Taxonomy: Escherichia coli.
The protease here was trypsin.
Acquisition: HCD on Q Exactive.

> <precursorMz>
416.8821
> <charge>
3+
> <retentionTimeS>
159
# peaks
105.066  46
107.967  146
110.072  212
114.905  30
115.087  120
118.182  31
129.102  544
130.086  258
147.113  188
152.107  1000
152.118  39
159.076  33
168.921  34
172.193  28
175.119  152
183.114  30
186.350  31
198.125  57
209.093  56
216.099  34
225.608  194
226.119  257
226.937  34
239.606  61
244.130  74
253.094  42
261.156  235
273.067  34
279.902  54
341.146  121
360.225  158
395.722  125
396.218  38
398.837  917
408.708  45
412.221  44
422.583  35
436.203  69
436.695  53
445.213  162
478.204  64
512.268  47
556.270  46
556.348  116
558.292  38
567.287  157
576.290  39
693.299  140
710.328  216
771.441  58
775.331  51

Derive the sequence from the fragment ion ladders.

With a charge of 3+, the precursor at m/z 416.8821 amounts to 1247.624 Da as a neutral molecule.

y series from the C-terminal end, starting value H2O + H+ (19.018):
y1 147.113: +128.095 = K
y2 261.156: +114.043 = N
y3 360.225: +99.069 = V
y? 556.348: +196.123 = a gap, perhaps P + V
y? 771.441: +215.093 = a gap, perhaps N + T, or Q + S
Remainder from the last y ion to MH+: 477.19 = an unresolved gap

b series, read from the N-terminus, beginning at a proton (1.007):
b2 226.119: +225.112 = a gap, perhaps P + Q
b3 341.146: +115.027 = D
b4 478.204: +137.058 = H
b6 693.299: +215.095 = a gap, perhaps N + T, or Q + S

Result: <225.112>DH<215.095><196.123>VNK, incomplete where a mass is shown.

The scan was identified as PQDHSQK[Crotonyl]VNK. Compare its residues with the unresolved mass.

225.112: PQ, 225.111 by calculation
215.095: SQ, 215.091 by calculation
196.123: K[Crotonyl], 196.121 by calculation
The peptide's calculated mass is 1247.626 Da.

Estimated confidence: good
Ions assigned: {"imm(H)": 110.072, "y1-H2O": 129.102, "y1-NH3": 130.086, "y1": 147.113, "a2": 198.125, "b2-NH3": 209.093, "b2": 226.119, "b4^2": 239.606, "y2-NH3": 244.130, "y2": 261.156, "b3": 341.146, "y3": 360.225, "int(SQK[Crotonyl])": 412.221, "b7-H2O^2": 436.203, "b7-NH3^2": 436.695, "b7^2": 445.213, "b4": 478.204, "y8^2": 512.268, "y4": 556.348, "y9-H2O^2": 567.287, "y9^2": 576.290, "b6": 693.299, "y6": 771.441}